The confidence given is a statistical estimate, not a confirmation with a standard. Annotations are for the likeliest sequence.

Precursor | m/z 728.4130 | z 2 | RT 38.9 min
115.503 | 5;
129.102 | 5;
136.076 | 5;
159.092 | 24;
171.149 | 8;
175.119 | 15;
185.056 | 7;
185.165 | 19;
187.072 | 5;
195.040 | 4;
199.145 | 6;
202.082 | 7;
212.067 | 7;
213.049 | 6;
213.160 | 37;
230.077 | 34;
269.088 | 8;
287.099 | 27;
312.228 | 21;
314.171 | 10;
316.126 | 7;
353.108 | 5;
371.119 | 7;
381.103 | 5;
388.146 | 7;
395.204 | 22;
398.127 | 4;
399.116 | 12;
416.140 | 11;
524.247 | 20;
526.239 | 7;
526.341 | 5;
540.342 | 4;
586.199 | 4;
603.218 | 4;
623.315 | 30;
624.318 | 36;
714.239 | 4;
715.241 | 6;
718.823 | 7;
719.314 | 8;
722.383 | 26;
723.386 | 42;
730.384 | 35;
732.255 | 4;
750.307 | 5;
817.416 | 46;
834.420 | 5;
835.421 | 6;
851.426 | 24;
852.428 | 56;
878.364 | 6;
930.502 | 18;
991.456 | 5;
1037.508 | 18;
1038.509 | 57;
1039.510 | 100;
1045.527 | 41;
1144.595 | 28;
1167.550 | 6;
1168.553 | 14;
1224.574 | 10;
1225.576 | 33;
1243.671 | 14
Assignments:
- y1 +R, 175.12
- y7, 730.38
- y8 +S, 817.42
- y9 +I, 930.50
- y10 +D, 1045.53
- y11 +V, 1144.60
- y12 +V, 1243.67
- b2 +LV, 213.16
- b3 +V, 312.23
- a2, 185.17
- VVD internal, 314.17
Putative IDs:
1. LVVVDISPAQSTAR | confident, 99%
PTMs: none
Calculated mass: 1454.8093 Da
Bonds covered: 7 of 13
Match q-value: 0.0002
Order not shown by the fragments: L1-V2, P8-A13
Looks chimeric with: DNGEWEVVEGYR (2+), giving b2 230.08, b3 287.10, y3 395.20, b4 416.14, y4 524.25, y5 623.32, y6 722.38, y7 851.43, y8 1037.51

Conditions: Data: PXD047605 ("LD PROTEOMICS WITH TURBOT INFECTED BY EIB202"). Species of origin: Scophthalmus maximus. Conditions of this sample: material: liver lipid droplets; time: 48 hours post-injection; treatment: PBS injection (control). The enzyme used for digestion was trypsin. Precursors were fragmented using HCD; instrument: Q Exactive HF.